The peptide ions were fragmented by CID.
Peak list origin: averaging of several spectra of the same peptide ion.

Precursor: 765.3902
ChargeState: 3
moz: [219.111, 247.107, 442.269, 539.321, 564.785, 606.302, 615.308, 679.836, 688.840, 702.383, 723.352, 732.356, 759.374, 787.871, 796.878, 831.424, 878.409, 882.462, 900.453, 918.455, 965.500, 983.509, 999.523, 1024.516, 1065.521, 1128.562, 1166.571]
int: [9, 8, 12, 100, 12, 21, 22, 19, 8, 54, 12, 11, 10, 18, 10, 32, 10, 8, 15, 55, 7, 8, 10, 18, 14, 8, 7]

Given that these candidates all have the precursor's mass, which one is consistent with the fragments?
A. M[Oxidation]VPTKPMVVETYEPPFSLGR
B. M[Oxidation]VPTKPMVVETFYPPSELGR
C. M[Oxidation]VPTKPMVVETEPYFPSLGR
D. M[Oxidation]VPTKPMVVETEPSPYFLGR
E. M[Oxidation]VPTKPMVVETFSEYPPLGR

Candidate E. Tally of matched b and y ions: 9 for A, 11 for B, 10 for C, 10 for D and 18 for E.

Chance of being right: 95%
Fragment matches: 219.111 -> a2+; 247.107 -> b2+; 442.269 -> y4+; 539.321 -> y5+; 564.785 -> b10++; 606.302 -> b11-H2O++; 615.308 -> b11++; 679.836 -> b12-H2O++; 688.840 -> b12++; 702.383 -> y6+; 723.352 -> b13-H2O++; 732.356 -> b13++; 759.374 -> parent-H2O+++; 787.871 -> b14-H2O++; 796.878 -> b14++; 831.424 -> y7+; 878.409 -> b15++; 900.453 -> b8+; 918.455 -> y8+; 999.523 -> b9+; 1024.516 -> y18++; 1065.521 -> y9+; 1128.562 -> b10+; 1166.571 -> y10+